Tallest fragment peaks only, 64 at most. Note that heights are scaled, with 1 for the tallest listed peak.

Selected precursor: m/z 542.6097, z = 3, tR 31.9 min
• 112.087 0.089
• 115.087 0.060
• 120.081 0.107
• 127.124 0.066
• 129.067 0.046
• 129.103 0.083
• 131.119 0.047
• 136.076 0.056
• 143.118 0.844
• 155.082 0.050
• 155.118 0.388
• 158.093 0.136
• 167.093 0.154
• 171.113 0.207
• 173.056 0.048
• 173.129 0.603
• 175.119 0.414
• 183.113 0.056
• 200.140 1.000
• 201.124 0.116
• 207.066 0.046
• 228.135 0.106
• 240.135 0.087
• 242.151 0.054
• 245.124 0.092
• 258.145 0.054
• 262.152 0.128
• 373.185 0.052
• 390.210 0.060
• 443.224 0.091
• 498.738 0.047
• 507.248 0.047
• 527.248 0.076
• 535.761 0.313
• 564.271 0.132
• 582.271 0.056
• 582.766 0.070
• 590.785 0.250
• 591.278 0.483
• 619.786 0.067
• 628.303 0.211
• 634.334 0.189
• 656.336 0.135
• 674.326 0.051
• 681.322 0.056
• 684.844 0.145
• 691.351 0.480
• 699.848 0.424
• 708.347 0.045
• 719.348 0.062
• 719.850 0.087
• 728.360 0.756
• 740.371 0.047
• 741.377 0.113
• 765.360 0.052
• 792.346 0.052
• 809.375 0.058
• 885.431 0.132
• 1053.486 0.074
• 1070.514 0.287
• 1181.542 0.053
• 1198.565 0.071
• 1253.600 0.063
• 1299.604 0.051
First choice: GAVDAWVRPANE(cam)QR
Confidence: 25%
Observed mass: 1624.807 Da
Assignments:
ion	m/z
y1 +R	175.12
y3 2+ +E(cam)Q	245.12
y5 +AN	674.33
y11 2+	699.85
b2 +GA	129.07
b3 +V	228.14
y1-NH3	158.09
y12-H2O 2+	740.37
b6-H2O	582.27
a3	200.14
Imm-R-NH3	112.09

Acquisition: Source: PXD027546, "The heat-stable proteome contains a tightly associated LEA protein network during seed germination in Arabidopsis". Species: Arabidopsis thaliana. Sample details: strain: Col-0; genotype: wild type; extract: heat-stable protein fraction. Proteins were cut into peptides with trypsin. Setup: Q Exactive HF, HCD.